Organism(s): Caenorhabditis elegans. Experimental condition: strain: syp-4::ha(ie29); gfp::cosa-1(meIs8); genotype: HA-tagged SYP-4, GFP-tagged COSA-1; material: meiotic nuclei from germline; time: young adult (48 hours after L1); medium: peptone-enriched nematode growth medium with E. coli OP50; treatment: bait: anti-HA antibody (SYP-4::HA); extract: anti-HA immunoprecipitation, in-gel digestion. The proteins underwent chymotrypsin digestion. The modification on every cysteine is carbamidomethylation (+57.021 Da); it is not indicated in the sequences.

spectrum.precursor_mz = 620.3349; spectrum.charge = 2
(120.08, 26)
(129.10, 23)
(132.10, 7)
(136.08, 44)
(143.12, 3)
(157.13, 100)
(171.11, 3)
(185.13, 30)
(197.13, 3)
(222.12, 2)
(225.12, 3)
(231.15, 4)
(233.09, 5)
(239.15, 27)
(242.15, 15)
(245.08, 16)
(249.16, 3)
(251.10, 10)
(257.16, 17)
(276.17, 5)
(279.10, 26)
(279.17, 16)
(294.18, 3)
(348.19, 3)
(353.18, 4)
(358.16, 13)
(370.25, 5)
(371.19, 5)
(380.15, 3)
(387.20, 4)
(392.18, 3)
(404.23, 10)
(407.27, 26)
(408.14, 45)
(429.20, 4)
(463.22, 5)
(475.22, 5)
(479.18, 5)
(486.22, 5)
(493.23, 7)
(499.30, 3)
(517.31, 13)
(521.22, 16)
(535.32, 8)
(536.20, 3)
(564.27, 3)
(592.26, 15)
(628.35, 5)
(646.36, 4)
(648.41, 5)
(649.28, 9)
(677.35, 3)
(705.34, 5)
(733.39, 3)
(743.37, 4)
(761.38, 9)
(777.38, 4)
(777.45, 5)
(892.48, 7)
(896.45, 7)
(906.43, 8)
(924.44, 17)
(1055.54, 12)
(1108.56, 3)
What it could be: {"AIYDEIQKFI": "toss-up", "AIYDEIQKFL": "toss-up"}
The sequence fits with Ile and with Leu.
Observed mass: 1238.655 Da
Annotation, taking the likeliest candidate:
120.08	imm F
132.10	y1
136.08	imm Y
157.13	a2
185.13	b2
242.15	int. IQ
245.08	int. DE
251.10	int. YD-CO
257.16	int. QK
276.17	int. KF
279.10	int. YD
279.17	y2
348.19	b3
353.18	int. EIQ-H2O
358.16	int. DEI
370.25	int. IQK
371.19	int. EIQ
392.18	int. IYD
404.23	int. QKF
407.27	y3
408.14	int. YDE
463.22	b4
486.22	int. DEIQ
517.31	y4-H2O
521.22	int. IYDE
535.32	y4
564.27	a5
592.26	b5
648.41	y5
677.35	a6
705.34	b6
777.45	y6
892.48	y7
1055.54	y8
1108.56	b9